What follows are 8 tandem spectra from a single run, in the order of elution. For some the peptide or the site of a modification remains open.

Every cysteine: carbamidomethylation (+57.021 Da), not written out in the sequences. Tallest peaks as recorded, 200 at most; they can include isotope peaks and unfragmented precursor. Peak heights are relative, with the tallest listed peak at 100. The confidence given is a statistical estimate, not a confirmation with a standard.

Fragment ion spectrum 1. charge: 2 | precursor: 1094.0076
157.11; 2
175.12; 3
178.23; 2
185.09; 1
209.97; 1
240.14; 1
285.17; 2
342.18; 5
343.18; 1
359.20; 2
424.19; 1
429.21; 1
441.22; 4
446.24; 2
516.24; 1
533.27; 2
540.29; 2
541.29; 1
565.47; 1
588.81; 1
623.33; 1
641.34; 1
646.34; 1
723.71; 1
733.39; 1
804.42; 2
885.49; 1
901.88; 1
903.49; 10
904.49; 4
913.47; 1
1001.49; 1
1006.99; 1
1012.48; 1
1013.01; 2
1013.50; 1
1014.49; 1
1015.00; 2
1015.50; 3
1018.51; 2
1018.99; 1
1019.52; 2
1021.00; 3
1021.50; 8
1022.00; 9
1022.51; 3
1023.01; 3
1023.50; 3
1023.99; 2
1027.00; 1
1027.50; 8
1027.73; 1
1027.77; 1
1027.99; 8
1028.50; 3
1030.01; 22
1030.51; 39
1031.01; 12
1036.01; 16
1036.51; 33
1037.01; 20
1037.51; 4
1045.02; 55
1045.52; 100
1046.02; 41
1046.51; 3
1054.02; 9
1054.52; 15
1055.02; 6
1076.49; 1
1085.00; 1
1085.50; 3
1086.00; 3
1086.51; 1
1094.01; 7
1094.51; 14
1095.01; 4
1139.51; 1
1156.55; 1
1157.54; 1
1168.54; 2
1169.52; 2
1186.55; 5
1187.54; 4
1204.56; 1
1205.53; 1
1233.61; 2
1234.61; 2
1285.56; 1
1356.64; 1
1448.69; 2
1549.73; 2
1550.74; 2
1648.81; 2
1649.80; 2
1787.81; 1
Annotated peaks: 175.12 -> y1, 359.20 -> y3, 446.24 -> y4, 533.27 -> y5, 646.34 -> y6, 733.39 -> y7, 804.42 -> y8, 903.49 -> y9, 1018.51 -> y10, 1233.61 -> y12, 1448.69 -> y14, 1549.73 -> y15, 1648.81 -> y16, 285.17 -> b2, 157.11 -> y1-H2O, 342.18 -> y3-NH3, 429.21 -> y4-NH3, 516.24 -> y5-NH3, 885.49 -> y9-H2O, 1001.49 -> y10-NH3, 441.22 -> b4-H3PO4, 540.29 -> b5-H3PO4, 641.34 -> b6-H3PO4, 1186.55 -> b11-H3PO4, 1356.64 -> b13-H3PO4, 1045.02 -> prec-H3PO4++, 1085.00 -> prec-H2O++, 1085.50 -> prec-NH3++, 1094.01 -> prec++, 343.18 -> y3-NH3 13C, 904.49 -> y9 13C, 1045.52 -> prec-H3PO4++ 13C, 1046.02 -> prec-H3PO4++ 13C2, 1046.51 -> prec-H3PO4++ 13C3, 1086.00 -> prec-NH3++ 13C, 1086.51 -> prec-NH3++ 13C2, 1094.51 -> prec++ 13C, 1095.01 -> prec++ 13C2, 1187.54 -> b11-H3PO4 13C, 1234.61 -> y12 13C, 1550.74 -> y15 13C
Sequences that fit:
#1 RQSS[Phospho]VTSQSQDVASLSSPSR (weak, 55%)
#2 RQS[Phospho]SVTSQSQDVASLSSPSR (weak, 40%)
These differ only in where the modification sits.
From protein: Calcium-transporting ATPase (Atp2b2, S4R1C4); Taxon: Mus musculus; Observed mass: 2186.001 Da

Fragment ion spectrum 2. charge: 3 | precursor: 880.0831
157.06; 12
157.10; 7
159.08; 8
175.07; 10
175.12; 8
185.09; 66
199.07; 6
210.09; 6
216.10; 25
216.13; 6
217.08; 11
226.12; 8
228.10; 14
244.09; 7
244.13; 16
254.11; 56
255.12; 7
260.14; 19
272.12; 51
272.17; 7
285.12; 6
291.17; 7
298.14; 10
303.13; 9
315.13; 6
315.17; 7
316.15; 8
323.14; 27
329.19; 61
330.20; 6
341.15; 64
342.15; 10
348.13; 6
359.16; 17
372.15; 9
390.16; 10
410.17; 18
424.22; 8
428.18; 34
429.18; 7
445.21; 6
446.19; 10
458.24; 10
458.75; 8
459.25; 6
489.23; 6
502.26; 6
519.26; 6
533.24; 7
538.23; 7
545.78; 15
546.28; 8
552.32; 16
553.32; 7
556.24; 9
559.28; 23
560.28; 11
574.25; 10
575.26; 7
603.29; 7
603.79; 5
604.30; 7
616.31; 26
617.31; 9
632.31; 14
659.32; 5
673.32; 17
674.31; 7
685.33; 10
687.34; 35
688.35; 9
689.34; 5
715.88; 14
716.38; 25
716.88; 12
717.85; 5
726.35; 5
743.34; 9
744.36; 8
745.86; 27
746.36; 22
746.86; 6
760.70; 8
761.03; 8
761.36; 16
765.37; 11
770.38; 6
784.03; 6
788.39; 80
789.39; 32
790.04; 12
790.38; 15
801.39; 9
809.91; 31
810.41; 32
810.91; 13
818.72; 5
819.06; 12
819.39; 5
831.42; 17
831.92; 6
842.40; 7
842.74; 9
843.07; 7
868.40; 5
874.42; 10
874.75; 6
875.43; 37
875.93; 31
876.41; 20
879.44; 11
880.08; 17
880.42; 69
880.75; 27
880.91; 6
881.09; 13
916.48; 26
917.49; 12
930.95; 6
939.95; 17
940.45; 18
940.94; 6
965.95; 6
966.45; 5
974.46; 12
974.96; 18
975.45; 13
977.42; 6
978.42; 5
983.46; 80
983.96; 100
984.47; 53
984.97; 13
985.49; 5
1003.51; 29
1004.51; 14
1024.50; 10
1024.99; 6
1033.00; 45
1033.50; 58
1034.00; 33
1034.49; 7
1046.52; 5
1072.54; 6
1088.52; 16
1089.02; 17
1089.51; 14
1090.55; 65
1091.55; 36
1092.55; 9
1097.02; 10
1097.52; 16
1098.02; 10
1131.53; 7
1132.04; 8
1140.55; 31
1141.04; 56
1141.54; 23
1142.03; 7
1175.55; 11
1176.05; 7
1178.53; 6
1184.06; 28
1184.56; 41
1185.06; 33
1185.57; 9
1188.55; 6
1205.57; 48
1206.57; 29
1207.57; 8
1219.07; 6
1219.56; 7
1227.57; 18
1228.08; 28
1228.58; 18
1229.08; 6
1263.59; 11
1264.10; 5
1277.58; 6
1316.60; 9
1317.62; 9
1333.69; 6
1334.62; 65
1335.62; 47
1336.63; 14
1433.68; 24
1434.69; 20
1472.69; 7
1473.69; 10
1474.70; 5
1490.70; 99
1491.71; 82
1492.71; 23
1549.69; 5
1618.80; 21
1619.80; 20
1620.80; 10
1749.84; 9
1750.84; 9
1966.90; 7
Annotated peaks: 175.12 -> y1, 272.17 -> y2, 329.19 -> y3, 458.24 -> y4, 559.28 -> y5, 687.34 -> y6, 788.39 -> y7, 916.48 -> y8, 458.75 -> y8++, 1003.51 -> y9, 502.26 -> y9++, 1090.55 -> y10, 545.78 -> y10++, 1205.57 -> y11, 603.29 -> y11++, 1334.62 -> y12, 1490.70 -> y14, 745.86 -> y14++, 1618.80 -> y15, 809.91 -> y15++, 1749.84 -> y16, 875.43 -> y16++, 939.95 -> y17++, 983.46 -> y18++, 1033.00 -> y19++, 1097.02 -> y20++, 1140.55 -> y21++, 1184.06 -> y22++, 1227.57 -> y23++, 818.72 -> y23+++, 842.40 -> y24+++, 185.09 -> b2, 272.12 -> b3, 359.16 -> b4, 446.19 -> b5, 574.25 -> b6, 673.32 -> b7, 770.38 -> y7-H2O, 1072.54 -> y10-H2O, 1188.55 -> y11-NH3, 1316.60 -> y12-H2O, 1472.69 -> y14-H2O, 1473.69 -> y14-NH3, 801.39 -> y15-NH3++, 930.95 -> y17-H2O++, 974.46 -> y18-H2O++, 974.96 -> y18-NH3++, 1088.52 -> y20-NH3++, 1131.53 -> y21-H2O++, 1175.55 -> y22-NH3++, 1219.07 -> y23-NH3++, 254.11 -> b3-H2O, 341.15 -> b4-H2O, 428.18 -> b5-H2O, 556.24 -> b6-H2O, 157.10 -> a2, 244.13 -> a3, 880.08 -> prec+++, 157.06 -> SS-H2O internal, 159.08 -> AS internal, 175.07 -> SS internal, 199.07 -> SE-H2O internal, 216.10 -> SQ internal, 216.13 -> SK internal, 217.08 -> SE internal, 260.14 -> MK internal, 285.12 -> SSQ-H2O internal, 298.14 -> VSE-H2O internal, 303.13 -> SSQ internal, 315.17 -> SQV internal, 316.15 -> VSE internal, 348.13 -> SEM internal, 390.16 -> SSSQ internal, 255.12 -> b3-H2O 13C, 330.20 -> y3 13C, 342.15 -> b4-H2O 13C, 429.18 -> b5-H2O 13C, 459.25 -> y8++ 13C, 546.28 -> y10++ 13C, 575.26 -> b6 13C, 603.79 -> y11++ 13C, 688.35 -> y6 13C, 746.36 -> y14++ 13C, 746.86 -> y14++ 13C2, 789.39 -> y7 13C, 810.41 -> y15++ 13C, 810.91 -> y15++ 13C2, 819.06 -> y23+++ 13C, 819.39 -> y23+++ 13C2, 842.74 -> y24+++ 13C, 843.07 -> y24+++ 13C2, 875.93 -> y16++ 13C, 917.49 -> y8 13C, 940.45 -> y17++ 13C, 940.94 -> y17++ 13C2, 975.45 -> y18-NH3++ 13C, 983.96 -> y18++ 13C, 984.47 -> y18++ 13C2, 984.97 -> y18++ 13C3, 1004.51 -> y9 13C, 1033.50 -> y19++ 13C, 1034.00 -> y19++ 13C2, 1034.49 -> y19++ 13C3, 1089.02 -> y20-NH3++ 13C, 1089.51 -> y20-NH3++ 13C2, 1091.55 -> y10 13C, 1092.55 -> y10 13C2, 1097.52 -> y20++ 13C, 1098.02 -> y20++ 13C2, 1132.04 -> y21-H2O++ 13C, 1141.04 -> y21++ 13C, 1141.54 -> y21++ 13C2, 1176.05 -> y22-NH3++ 13C, 1184.56 -> y22++ 13C, 1185.06 -> y22++ 13C2, 1185.57 -> y22++ 13C3, 1206.57 -> y11 13C, 1207.57 -> y11 13C2, 1228.08 -> y23++ 13C, 1228.58 -> y23++ 13C2, 1229.08 -> y23++ 13C3, 1317.62 -> y12-H2O 13C, 1335.62 -> y12 13C, 1336.63 -> y12 13C2, 1474.70 -> y14-NH3 13C, 1491.71 -> y14 13C, 1492.71 -> y14 13C2, 1619.80 -> y15 13C, 1620.80 -> y15 13C2, 1750.84 -> y16 13C
Sequences that fit:
#1 [Acetyl]-AASSSQVSEMKGVEDSSKTQTEGPR (very strong, 99%)
Intensity explained: 78%; Backbone bonds with an ion: 23 of 24; From protein: Proline-rich transmembrane protein 2 (Prrt2, E9PUL5); Taxon: Mus musculus; Observed mass: 2637.227 Da

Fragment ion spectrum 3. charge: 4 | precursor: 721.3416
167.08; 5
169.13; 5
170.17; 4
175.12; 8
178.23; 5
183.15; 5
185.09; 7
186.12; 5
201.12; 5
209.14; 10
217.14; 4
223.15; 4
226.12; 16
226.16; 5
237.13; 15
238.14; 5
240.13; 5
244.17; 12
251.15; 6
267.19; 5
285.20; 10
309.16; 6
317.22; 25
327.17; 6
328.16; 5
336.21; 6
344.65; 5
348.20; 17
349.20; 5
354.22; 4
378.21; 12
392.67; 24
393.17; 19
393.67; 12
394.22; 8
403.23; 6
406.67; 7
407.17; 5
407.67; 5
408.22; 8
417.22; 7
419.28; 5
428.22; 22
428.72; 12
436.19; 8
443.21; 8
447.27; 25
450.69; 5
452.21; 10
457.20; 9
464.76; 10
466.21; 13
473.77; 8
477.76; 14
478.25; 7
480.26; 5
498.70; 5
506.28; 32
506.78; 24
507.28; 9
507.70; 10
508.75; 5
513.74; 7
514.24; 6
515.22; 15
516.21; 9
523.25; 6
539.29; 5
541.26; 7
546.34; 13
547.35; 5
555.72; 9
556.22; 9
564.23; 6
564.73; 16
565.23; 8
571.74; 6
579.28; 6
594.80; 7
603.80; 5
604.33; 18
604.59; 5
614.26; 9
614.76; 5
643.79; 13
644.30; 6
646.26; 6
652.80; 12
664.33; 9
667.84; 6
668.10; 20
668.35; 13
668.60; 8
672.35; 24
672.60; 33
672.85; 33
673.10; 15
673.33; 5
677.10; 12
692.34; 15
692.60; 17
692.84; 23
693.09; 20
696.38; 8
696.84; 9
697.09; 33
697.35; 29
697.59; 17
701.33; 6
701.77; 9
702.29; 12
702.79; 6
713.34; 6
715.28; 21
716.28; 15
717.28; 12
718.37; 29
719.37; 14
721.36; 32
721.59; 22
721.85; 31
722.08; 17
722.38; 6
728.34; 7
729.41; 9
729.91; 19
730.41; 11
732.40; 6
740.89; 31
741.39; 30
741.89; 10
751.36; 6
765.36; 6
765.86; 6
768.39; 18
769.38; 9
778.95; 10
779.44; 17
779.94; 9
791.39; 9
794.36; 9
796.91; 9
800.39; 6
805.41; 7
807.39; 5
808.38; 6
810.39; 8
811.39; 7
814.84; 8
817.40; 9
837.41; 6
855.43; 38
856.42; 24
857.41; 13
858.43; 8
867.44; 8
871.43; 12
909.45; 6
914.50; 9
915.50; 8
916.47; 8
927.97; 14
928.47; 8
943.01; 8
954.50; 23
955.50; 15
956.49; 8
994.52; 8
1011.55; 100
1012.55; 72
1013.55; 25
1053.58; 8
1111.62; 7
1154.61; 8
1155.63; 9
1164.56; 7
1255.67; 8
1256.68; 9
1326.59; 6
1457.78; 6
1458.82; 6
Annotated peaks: 317.22 -> y3, 604.33 -> y6, 718.37 -> y7, 855.43 -> y8, 428.22 -> y8++, 954.50 -> y9, 477.76 -> y9++, 1053.58 -> y10, 1154.61 -> y11, 1255.67 -> y12, 740.89 -> y14++, 805.41 -> y15++, 664.33 -> y18+++, 285.20 -> b2, 571.74 -> b9++, 701.77 -> b11++, 701.33 -> y7-NH3, 837.41 -> y8-H2O, 796.91 -> y15-NH3++, 267.19 -> b2-H2O, 354.22 -> b3-H3PO4, 794.36 -> b7-H3PO4, 466.21 -> b8-H3PO4++, 652.80 -> b11-H3PO4++, 765.36 -> b13-H3PO4++, 696.84 -> prec-H3PO4++++, 309.16 -> PQT-H2O internal, 327.17 -> PQT internal, 428.72 -> y8++ 13C, 478.25 -> y9++ 13C, 719.37 -> y7 13C, 741.39 -> y14++ 13C, 741.89 -> y14++ 13C2, 765.86 -> b13-H3PO4++ 13C, 955.50 -> y9 13C, 1155.63 -> y11 13C
Sequences that fit:
#1 RKS[Phospho]SSS[Phospho]VHLMEPQTTVVHNATDGIK (very weak, 20%)
#2 RKS[Phospho]S[Phospho]SSVHLMEPQTTVVHNATDGIK (very weak, 20%)
#3 RKS[Phospho]SS[Phospho]SVHLMEPQTTVVHNATDGIK (very weak, 20%)
#4 RKSS[Phospho]SS[Phospho]VHLMEPQTTVVHNATDGIK (very weak, 15%)
These differ only in where the modification sits.
Observed mass: 2881.337 Da

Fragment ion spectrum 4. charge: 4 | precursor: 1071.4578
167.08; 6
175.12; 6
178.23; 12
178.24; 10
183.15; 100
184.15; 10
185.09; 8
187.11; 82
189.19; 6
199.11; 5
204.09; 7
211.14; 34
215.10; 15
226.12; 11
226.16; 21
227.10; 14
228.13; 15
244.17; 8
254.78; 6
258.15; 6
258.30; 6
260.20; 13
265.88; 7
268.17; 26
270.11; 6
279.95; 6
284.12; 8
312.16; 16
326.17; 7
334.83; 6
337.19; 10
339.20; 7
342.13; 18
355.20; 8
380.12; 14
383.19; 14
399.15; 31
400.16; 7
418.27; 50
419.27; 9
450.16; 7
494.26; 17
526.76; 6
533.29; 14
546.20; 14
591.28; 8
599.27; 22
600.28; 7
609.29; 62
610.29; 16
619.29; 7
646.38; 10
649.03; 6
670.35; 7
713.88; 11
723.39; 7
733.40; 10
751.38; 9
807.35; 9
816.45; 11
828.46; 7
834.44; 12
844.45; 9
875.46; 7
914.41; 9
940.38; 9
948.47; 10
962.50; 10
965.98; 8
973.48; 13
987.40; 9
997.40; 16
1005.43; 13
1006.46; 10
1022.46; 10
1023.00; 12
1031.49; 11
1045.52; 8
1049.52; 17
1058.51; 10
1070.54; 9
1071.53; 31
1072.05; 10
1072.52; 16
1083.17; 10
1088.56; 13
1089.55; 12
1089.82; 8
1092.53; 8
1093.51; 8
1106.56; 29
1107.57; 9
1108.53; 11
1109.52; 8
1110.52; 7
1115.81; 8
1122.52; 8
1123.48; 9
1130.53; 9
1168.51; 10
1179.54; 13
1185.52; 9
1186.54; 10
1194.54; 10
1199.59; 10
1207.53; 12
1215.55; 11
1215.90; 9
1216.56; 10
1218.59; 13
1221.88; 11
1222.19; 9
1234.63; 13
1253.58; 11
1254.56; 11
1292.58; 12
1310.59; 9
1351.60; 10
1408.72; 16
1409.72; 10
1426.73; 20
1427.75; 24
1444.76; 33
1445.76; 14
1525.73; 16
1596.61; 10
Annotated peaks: 260.20 -> y2, 418.27 -> y4, 533.29 -> y5, 646.38 -> y6, 733.40 -> y7, 834.44 -> y8, 962.50 -> y9, 1106.56 -> y11, 1234.63 -> y12, 1444.76 -> y14, 965.98 -> y18++, 215.10 -> b2, 312.16 -> b3, 914.41 -> b17++, 258.15 -> y5-H2O++, 816.45 -> y8-H2O, 1088.56 -> y11-H2O, 1089.55 -> y11-NH3, 1426.73 -> y14-H2O, 1427.75 -> y14-NH3, 713.88 -> y14-H2O++, 1179.54 -> y21-H3PO4++, 1310.59 -> y23-H3PO4++, 1031.49 -> b10-NH3, 187.11 -> a2, 268.17 -> PLG internal, 284.12 -> GPE internal, 339.20 -> PLQ internal, 342.13 -> PED internal, 355.20 -> PKE internal, 399.15 -> GPED internal, 494.26 -> PLGPE internal, 599.27 -> PKEED internal, 609.29 -> PLGPED internal, 400.16 -> GPED internal 13C, 600.28 -> PKEED internal 13C, 610.29 -> PLGPED internal 13C, 1445.76 -> y14 13C
Sequences that fit:
#1 DVPLGPEDPKEEDGSFDY[Phospho]S[Phospho]DEDNKPLQGSQTSLDGTIK (very weak, 35%)
#2 DVPLGPEDPKEEDGS[Phospho]FDYS[Phospho]DEDNKPLQGSQTSLDGTIK (very weak, 25%)
#3 DVPLGPEDPKEEDGS[Phospho]FDY[Phospho]SDEDNKPLQGSQTSLDGTIK (very weak, 15%)
#4 DVPLGPEDPKEEDGSFDYS[Phospho]DEDNKPLQGS[Phospho]QTSLDGTIK (very weak, 5%)
These differ only in where the modification sits.
Observed mass: 4281.802 Da

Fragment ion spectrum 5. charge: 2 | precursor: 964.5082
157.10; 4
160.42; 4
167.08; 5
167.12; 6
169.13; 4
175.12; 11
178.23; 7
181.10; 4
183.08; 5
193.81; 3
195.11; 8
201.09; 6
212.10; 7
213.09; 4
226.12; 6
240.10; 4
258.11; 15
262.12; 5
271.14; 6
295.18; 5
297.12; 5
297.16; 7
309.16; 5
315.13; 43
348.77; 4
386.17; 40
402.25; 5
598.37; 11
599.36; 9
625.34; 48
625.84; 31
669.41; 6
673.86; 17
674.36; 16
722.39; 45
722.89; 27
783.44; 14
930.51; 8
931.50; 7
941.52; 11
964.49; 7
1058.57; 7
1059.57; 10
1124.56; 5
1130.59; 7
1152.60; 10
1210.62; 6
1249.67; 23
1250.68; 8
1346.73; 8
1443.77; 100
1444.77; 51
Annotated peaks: 175.12 -> y1, 941.52 -> y9, 1249.67 -> y12, 625.34 -> y12++, 1346.73 -> y13, 673.86 -> y13++, 1443.77 -> y14, 722.39 -> y14++, 201.09 -> b2, 258.11 -> b3, 315.13 -> b4, 386.17 -> b5, 183.08 -> b2-H2O, 240.10 -> b3-H2O, 297.12 -> b4-H2O, 167.12 -> PP-CO internal, 195.11 -> PP internal, 212.10 -> PN internal, 309.16 -> PPN internal, 625.84 -> y12++ 13C, 674.36 -> y13++ 13C, 722.89 -> y14++ 13C, 1250.68 -> y12 13C, 1444.77 -> y14 13C
Sequences that fit:
#1 [Acetyl]-SAGGAVPPPPNPAVSFPAPR (very strong, 99%)
Intensity explained: 75%; Backbone bonds with an ion: 9 of 19; From protein: Protein MAL2 (Mal2, Q8BI08); Taxon: Mus musculus; Observed mass: 1927.002 Da

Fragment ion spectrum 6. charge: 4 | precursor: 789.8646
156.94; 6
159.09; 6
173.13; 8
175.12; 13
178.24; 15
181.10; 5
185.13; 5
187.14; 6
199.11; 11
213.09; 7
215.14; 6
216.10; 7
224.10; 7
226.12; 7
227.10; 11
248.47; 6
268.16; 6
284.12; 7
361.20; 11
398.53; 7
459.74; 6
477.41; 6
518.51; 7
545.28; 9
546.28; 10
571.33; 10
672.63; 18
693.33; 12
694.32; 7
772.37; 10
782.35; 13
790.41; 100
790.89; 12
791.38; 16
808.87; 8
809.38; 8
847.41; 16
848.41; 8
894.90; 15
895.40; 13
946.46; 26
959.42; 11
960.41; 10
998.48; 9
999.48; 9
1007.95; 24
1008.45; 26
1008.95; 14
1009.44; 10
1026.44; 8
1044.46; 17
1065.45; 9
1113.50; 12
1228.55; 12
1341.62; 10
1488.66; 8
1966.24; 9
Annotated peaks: 175.12 -> y1, 361.20 -> y2, 998.48 -> y8, 1113.50 -> y9, 1228.55 -> y10, 1341.62 -> y11, 1488.66 -> y12, 808.87 -> y14++, 1044.46 -> b11, 772.37 -> y6-H2O, 693.33 -> b8-H3PO4, 847.41 -> b10-H3PO4, 946.46 -> b11-H3PO4, 1026.44 -> b11-H2O, 284.12 -> PEG internal, 159.09 -> immonium W, 848.41 -> b10-H3PO4 13C, 999.48 -> y8 13C
Sequences that fit:
#1 AALSHSGS[Phospho]PGVVPEGNGAFLDDAHNVSEWR (weak, 60%)
#2 AALSHS[Phospho]GSPGVVPEGNGAFLDDAHNVSEWR (very weak, 15%)
#3 AALS[Phospho]HSGSPGVVPEGNGAFLDDAHNVSEWR (very weak, 15%)
These differ only in where the modification sits.
From protein: Vacuolar protein sorting 13D (Vps13d, B1ART2); Taxon: Mus musculus; Observed mass: 3155.429 Da

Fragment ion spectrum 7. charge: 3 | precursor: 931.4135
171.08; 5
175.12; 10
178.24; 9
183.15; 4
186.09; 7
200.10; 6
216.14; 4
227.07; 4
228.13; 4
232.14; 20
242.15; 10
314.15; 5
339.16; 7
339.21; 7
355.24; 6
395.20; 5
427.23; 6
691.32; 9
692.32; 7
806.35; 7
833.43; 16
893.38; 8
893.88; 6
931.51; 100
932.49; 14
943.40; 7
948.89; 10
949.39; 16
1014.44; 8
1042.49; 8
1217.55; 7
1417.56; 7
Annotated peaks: 175.12 -> y1, 232.14 -> y2, 691.32 -> y6, 806.35 -> y7, 943.40 -> y8, 1417.56 -> y12, 200.10 -> b3, 314.15 -> b4, 427.23 -> b5, 893.38 -> y16-H3PO4++, 355.24 -> LQL internal, 692.32 -> y6 13C, 893.88 -> y16-H3PO4++ 13C
Sequences that fit:
#1 GAANLQLIQALS[Phospho]DSEEEHDSAWDGR (moderate, 80%)
#2 GAANLQLIQALSDS[Phospho]EEEHDSAWDGR (very weak, 5%)
These differ only in where the modification sits.
From protein: DDB1- and CUL4-associated factor 11 (Dcaf11, Q91VU6); Taxon: Mus musculus; Observed mass: 2791.219 Da

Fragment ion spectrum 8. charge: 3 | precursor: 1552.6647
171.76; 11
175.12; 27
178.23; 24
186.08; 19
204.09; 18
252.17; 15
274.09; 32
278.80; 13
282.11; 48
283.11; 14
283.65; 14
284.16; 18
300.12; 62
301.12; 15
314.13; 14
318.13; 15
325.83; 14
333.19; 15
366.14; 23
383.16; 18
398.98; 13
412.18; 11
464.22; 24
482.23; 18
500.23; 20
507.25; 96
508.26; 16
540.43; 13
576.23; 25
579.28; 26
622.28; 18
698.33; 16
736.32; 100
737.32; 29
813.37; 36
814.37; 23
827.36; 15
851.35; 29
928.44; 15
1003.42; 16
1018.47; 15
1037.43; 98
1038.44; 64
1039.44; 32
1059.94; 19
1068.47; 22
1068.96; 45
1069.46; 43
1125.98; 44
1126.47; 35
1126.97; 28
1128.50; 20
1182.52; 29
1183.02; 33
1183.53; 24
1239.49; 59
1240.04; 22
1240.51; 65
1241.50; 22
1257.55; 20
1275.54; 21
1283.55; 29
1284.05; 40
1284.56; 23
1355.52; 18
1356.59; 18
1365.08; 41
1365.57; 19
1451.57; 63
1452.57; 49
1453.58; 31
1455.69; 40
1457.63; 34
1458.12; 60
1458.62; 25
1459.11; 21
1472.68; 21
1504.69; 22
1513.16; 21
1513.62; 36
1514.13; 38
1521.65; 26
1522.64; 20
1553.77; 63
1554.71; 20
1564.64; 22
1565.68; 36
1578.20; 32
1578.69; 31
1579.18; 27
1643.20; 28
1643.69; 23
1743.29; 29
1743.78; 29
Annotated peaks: 175.12 -> y1, 333.19 -> y3, 507.25 -> y5, 622.28 -> y6, 736.32 -> y7, 851.35 -> y8, 1037.43 -> y9, 1239.49 -> y11, 1451.57 -> y13, 1564.64 -> y14, 1068.47 -> y18++, 318.13 -> b3, 1059.94 -> y18-NH3++, 300.12 -> b3-H2O, 500.23 -> b5-H3PO4, 698.33 -> b7-H3PO4, 813.37 -> b8-H3PO4, 1643.20 -> b28-NH3++, 314.13 -> PTD internal, 576.23 -> PTDFD internal, 301.12 -> b3-H2O 13C, 508.26 -> y5 13C, 737.32 -> y7 13C, 814.37 -> b8-H3PO4 13C, 1038.44 -> y9 13C, 1039.44 -> y9 13C2, 1452.57 -> y13 13C, 1453.58 -> y13 13C2, 1643.69 -> b28-NH3++ 13C
Sequences that fit:
#1 [Acetyl]-SSTLS[Phospho]PTDFDSLEIQGQYSDINNRWDLPDSDWDNDSSSAR (moderate, 80%)
Observed mass: 4654.972 Da

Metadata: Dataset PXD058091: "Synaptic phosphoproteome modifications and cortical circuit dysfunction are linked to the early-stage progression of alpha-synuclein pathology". Sample species: Mus musculus. Mice were injected in the cortex or striatum with mouse alpha-synuclein preformed fibrils (PFFs) or monomeric alpha-synuclein as control to model early synucleinopathy. Phosphoproteomics of sensorimotor cortex homogenates 3 months post-injection compares PFF- versus monomer-injected animals for each injection site. Conditions of this sample: strain: C57; material: sensorimotor cortex homogenate; treatment: monomeric alpha-synuclein (control); time: 3 months post-injection; extract: phosphopeptide enrichment (PolyMAC). Proteins were subjected to digestion with trypsin. For these measurements the instrument was Orbitrap Fusion Lumos and fragmentation was done by HCD.